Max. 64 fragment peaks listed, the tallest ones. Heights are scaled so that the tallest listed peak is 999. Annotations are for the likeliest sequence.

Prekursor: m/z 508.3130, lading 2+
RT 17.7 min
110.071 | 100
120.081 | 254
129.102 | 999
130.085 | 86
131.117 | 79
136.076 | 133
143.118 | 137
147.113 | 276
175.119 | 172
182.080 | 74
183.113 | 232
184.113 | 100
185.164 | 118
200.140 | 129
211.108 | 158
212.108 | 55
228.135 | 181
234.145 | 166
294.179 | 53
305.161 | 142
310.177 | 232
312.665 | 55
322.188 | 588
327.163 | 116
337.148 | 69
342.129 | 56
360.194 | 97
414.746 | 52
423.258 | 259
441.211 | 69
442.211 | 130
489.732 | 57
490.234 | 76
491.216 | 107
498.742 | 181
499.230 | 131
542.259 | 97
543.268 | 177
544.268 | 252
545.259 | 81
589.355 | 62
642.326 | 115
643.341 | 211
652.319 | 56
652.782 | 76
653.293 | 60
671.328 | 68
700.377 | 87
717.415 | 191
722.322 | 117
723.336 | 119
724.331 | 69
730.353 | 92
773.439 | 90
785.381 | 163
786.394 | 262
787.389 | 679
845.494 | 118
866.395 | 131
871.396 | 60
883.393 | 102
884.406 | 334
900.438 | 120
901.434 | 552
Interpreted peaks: y1-H2O+ (129.102), y1-NH3+ (130.085), a2+ (143.118), y1+ (147.113), y2+ (234.145), y7-NH3++ (414.746), y7++ (423.258), y5+ (589.355), y6+ (717.415)
Leading candidate: GLKQELLSK
P(correct): 90%
Calculated mass: 1014.6073 Da | Error: +4.0 ppm | Backbone bonds with an ion: 5 of 8 | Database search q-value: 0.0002 | Protein match: VWA domain-containing protein (Celly_2961, F0RCP6) | Position in protein: 627-635 | Observed mass: 1014.611 Da

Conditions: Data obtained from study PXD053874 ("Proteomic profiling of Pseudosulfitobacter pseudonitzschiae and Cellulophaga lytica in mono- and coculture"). Species in the dataset: Cellulophaga lytica and Pseudosulfitobacter pseudonitzschiae. Peptides were produced with trypsin as the protease. Spectra from Orbitrap Exploris 480, fragmentation method HCD.